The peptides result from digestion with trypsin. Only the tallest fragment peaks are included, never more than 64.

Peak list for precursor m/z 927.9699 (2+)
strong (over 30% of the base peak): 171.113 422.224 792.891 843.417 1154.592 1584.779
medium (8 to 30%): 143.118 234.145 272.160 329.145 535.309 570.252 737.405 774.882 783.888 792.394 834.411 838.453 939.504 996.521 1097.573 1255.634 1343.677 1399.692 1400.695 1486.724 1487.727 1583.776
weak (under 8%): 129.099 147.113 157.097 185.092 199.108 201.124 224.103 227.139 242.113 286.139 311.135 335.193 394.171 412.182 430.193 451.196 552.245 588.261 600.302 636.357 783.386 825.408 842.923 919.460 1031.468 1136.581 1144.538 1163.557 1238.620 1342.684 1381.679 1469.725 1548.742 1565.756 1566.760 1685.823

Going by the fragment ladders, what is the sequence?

Since the precursor at m/z 927.9699 has charge 2+, its neutral mass is 1853.925 Da.

Reading from the C-terminal end, the y series starts at water plus a proton (19.018):
y1 147.113: +128.095 = K
y2 234.145: +87.032 = S
y3 335.193: +101.048 = T
y4 422.224: +87.031 = S
y5 535.309: +113.085 = L/I
y6 636.357: +101.048 = T
y7 737.405: +101.048 = T
y8 838.453: +101.048 = T
y9 939.504: +101.051 = T
y10 996.521: +57.017 = G
y11 1097.573: +101.052 = T
y12 1154.592: +57.019 = G
y13 1255.634: +101.042 = T
y15 1399.692: +144.058 = a gap that may be G + S (this step gives no order)
y16 1486.724: +87.032 = S
y17 1583.776: +97.052 = P
What is left from the last y ion to MH+: 271.16 = an unassigned stretch

Stepping through the b ions from the N-terminus, beginning from a proton (1.007):
b2 171.113: +170.106 = a gap that may be A + V, or G + L/I (this step gives no order)
b3 272.160: +101.047 = T
b? 600.302: +328.142 = an unassigned stretch

Sequence with mass gaps: [170.106]TPS[144.058]TGTGTTTTLSTSK. Any L could be I.

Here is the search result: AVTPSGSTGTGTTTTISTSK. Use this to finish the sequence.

AV weighs 170.106, for the gap of 170.106.
GS weighs 144.053, for the gap of 144.058.
Calculated mass 1853.922 Da; observed 1853.925 Da.

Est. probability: 99%
What each peak is:
mz,ion
143.118,a(2)
147.113,y(1)
157.097,internal-PS-CO
171.113,b(2)
185.092,internal-PS
199.108,internal-TP
201.124,internal-VT
224.103,internal-PSG-H2O
234.145,y(2)
242.113,internal-PSG
272.160,b(3)
286.139,internal-TPS
329.145,internal-PSGS
335.193,y(3)
422.224,y(4)
430.193,internal-PSGST
535.309,y(5)
600.302,b(7)
636.357,y(6)
737.405,y(7)
783.386,y(17)-H2O++
792.394,y(17)++
834.411,y(18)-NH3++
838.453,y(8)
842.923,y(18)++
919.460,precursor-NH3++
939.504,y(9)
996.521,y(10)
1097.573,y(11)
1136.581,y(12)-H2O
1154.592,y(12)
1238.620,y(13)-NH3
1255.634,y(13)
1381.679,y(15)-H2O
1399.692,y(15)
1400.695,y(15) isotope
1486.724,y(16)
1487.727,y(16) isotope
1565.756,y(17)-H2O
1566.760,y(17)-NH3
1583.776,y(17)